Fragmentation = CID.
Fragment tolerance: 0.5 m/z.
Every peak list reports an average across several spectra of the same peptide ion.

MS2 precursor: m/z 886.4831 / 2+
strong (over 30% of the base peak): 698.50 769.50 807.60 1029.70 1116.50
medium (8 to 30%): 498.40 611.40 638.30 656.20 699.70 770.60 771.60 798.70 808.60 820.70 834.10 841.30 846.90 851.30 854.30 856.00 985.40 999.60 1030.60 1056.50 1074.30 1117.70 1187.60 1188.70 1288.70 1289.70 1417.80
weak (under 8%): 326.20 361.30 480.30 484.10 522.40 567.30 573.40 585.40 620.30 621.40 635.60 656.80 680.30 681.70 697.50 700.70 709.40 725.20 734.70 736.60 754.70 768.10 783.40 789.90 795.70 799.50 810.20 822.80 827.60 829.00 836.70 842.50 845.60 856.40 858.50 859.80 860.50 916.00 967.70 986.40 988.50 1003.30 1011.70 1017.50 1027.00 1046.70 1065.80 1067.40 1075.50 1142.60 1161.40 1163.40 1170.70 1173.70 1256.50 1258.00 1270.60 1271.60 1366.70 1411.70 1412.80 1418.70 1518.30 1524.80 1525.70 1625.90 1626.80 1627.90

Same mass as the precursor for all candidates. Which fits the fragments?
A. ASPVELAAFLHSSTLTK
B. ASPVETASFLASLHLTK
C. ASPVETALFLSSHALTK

Choice B (ASPVETASFLASLHLTK). Ion types: b and y; matched: 12 for A, 22 for B and 19 for C.

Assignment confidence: 99%
Assignments: y3 = 361.30, y4 = 498.40, y5 = 611.40, y6 = 698.50, y7 = 769.50, y9 = 1029.70, y10 = 1116.50, y11 = 1187.60, y12 = 1288.70, y13 = 1417.80, y15++ = 807.60, y16++ = 851.30, b6 = 585.40, b7 = 656.20, b14 = 1411.70, b15 = 1524.80, b16 = 1625.90, y4-H2O = 480.30, y9-H2O = 1011.70, y11-NH3 = 1170.70, y15-H2O++ = 798.70, b6-H2O = 567.30, b7-H2O = 638.30, b10-H2O = 985.40, b11-H2O = 1056.50, y7 iso1 = 770.60, b10-H2O iso1 = 986.40, y9 iso1 = 1030.60, y10 iso1 = 1117.70, y11 iso1 = 1188.70, y12 iso1 = 1289.70, b14 iso1 = 1412.80, y13 iso1 = 1418.70, b15 iso1 = 1525.70, b16 iso1 = 1626.80